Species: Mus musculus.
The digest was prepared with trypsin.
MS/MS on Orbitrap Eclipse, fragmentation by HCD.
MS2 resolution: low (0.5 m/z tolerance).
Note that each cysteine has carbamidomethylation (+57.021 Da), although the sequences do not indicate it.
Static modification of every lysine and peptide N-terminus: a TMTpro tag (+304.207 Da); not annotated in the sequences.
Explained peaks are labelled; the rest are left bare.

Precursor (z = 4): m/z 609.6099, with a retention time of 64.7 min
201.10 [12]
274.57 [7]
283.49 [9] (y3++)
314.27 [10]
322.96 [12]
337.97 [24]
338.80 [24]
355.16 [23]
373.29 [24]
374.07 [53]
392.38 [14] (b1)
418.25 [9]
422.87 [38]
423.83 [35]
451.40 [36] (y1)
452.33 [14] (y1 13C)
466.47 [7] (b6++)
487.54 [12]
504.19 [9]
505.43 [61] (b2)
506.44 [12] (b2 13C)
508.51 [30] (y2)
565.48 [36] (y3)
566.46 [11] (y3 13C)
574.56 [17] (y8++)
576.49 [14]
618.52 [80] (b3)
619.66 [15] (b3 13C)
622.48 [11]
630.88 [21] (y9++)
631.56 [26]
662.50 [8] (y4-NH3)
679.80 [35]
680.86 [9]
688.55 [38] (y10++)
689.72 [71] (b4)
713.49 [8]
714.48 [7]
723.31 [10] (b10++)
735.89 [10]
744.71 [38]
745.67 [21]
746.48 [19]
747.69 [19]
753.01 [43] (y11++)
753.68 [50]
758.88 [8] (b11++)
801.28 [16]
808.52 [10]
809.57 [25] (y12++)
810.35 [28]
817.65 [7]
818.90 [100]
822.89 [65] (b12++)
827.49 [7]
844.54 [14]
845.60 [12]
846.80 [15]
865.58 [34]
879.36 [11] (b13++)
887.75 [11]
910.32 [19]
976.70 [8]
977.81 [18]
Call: SLLAEIEDLRAQINGGK 99%
Modified residues: only the fixed ones
Elemental formula: C94[13C]14H185N25[15N]4O33
Calculated mass: 2434.4041 Da
Intensity explained: 43%
Cleavages seen: 16 of 16
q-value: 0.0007
Protein match: A-kinase anchor protein 9 (Akap9, Q70FJ1)
Location: 2982-2998
Species: Mus musculus
Neutral mass: 2434.410 Da
Order not shown by the fragments: none